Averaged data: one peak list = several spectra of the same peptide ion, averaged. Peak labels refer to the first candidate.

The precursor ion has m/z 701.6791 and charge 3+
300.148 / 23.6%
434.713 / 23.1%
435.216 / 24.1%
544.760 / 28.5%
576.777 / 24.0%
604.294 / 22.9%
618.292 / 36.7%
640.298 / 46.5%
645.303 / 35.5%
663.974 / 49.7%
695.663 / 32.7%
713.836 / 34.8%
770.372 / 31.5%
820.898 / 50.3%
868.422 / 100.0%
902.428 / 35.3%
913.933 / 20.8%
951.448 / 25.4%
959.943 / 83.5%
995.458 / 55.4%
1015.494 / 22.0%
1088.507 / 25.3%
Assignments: 868.422: y7 | 959.943: y15^2+ | 995.458: y16^2+ | 820.898: y13^2+ | 663.974: y16^3+ | 640.298: y15^3+ | 618.292: b10^2+ | 645.303: y10^2+ | 902.428: y14^2+ | 713.836: y11^2+ | 695.663: p-18^3+ | 770.372: y12^2+ | 544.760: b9^2+ | 951.448: b8 | 1088.507: b9 | 435.216: y7^2+ iso1 | 576.777: y9^2+ | 300.148: b3 | 434.713: y7^2+ | 1015.494: y8
Peptide: LADYTIHHHFPHLENMK
Conf.: near certain, 99%
Next best: nothing close
Modifications: none | Chemical formula: C96H139N27O25S | Theoretical neutral mass: 2102.0156 Da | Bonds covered: 10 of 16

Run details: The material is from Zea mays. The fragmentation method was CID.